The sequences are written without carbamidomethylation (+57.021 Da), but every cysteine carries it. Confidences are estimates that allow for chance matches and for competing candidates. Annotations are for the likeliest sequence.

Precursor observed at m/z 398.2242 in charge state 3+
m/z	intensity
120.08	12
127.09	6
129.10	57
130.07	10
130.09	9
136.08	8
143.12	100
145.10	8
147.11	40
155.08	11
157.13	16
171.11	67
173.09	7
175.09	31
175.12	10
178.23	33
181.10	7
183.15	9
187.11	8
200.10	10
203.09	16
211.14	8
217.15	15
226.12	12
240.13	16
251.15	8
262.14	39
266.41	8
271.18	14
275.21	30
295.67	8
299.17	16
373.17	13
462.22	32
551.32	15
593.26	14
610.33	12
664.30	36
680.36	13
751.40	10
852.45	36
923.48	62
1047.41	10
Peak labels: imm F at 120.08 | y1-18 at 129.10 | y1-17 at 130.09 | a2 at 143.12 | internal AT-28 at 145.10 | y1 at 147.11 | internal AT-18 at 155.08 | b2 at 171.11 | internal AT at 173.09 | y2 at 275.21 | internal ATAE at 373.17 | y4 at 551.32 | y5 at 680.36 | y6 at 751.40 | y7 at 852.45 | y8 at 923.48
Rank 1: VAVATAEFEKK, 0.99
Modifications: none
Mass error: +0.7 ppm
Backbone bonds with an ion: 8 of 10
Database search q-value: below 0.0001
Protein: G2/mitotic-specific cyclin-B1 (LOC113496715, A0A7E5VU40)
Location: 60-70
Species: Trichoplusia ni
Neutral mass: 1191.651 Da

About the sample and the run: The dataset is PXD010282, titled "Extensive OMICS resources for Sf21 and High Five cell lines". Organisms in this study: Spodoptera frugiperda and Trichoplusia ni. Conditions of this sample: strain: High Five; material: cells; extract: tryptic peptides, high pH reversed-phase prefractionated; method: MaxQuant Andromeda peak list, HCD FTMS. Proteins were cut into peptides with trypsin. Fragment peaks have been charge-reduced to 1+ wherever their charge could be determined.